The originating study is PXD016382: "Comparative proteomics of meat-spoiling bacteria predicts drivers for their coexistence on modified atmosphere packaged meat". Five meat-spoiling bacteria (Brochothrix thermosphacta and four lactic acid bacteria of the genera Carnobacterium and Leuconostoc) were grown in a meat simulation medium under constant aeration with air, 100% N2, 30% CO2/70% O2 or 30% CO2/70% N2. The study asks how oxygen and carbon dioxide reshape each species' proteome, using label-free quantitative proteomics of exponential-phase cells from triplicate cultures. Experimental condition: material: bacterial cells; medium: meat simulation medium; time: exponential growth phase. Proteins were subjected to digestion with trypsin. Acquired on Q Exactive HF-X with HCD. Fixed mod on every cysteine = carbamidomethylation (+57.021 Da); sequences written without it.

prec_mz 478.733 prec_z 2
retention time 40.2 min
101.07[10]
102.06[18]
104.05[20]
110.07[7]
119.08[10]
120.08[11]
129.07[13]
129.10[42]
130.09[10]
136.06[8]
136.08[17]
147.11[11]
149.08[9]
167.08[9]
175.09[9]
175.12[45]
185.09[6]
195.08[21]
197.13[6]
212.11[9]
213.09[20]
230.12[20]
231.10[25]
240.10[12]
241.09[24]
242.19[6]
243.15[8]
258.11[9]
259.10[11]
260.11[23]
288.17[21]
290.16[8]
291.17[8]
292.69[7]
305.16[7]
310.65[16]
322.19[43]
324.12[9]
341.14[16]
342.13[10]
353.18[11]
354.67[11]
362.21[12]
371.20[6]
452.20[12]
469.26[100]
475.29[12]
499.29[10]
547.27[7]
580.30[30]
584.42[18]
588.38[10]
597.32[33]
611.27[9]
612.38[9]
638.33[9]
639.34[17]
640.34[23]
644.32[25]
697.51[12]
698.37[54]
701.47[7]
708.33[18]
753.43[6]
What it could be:
  EETQFFR (confidence 99%)
Modified residues: none
Explained intensity: 40%
Bond coverage: 5 of 6
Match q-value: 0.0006
Protein: 5-bromo-4-chloroindolyl phosphate hydrolysis family protein (RAK27_16025, A0AAW9JTI7)
Position in protein: 92-98
Organism: Carnobacterium maltaromaticum
Observed mass: 955.451 Da
Residues the ladder does not order: none
Fragment assignments:
mz,ion
175.12,y1
322.19,y2
469.26,y3
597.32,y4
698.37,y5
259.10,b2
305.16,y2-NH3
580.30,y4-NH3
241.09,b2-H2O
342.13,b3-H2O
102.06,a1
231.10,a2
101.07,imm Q
120.08,imm F